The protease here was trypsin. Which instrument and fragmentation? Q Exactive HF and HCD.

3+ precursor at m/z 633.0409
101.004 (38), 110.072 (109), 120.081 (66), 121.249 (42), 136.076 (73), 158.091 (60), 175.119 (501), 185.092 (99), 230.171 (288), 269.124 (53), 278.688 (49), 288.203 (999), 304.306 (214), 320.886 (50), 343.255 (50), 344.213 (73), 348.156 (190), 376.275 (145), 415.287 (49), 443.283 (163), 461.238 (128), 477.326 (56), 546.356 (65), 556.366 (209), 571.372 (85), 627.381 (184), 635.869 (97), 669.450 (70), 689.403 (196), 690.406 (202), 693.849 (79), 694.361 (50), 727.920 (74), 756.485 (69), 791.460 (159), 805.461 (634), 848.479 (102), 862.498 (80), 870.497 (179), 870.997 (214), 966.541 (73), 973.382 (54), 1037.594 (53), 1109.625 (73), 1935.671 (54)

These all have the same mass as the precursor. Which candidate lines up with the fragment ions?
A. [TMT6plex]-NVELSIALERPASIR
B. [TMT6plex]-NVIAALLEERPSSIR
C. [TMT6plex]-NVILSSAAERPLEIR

Option C.

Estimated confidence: near certain, 99%
Ion assignments:
y1-NH3	158.091
y1	175.119
tag ion	230.171
y2	288.203
b1	344.213
a2	415.287
b2	443.283
b3	556.366
y5	627.381
b10^2	635.869
b4	669.450
y13^2	727.920
b5	756.485
b13^2	805.461
y8-NH3	966.541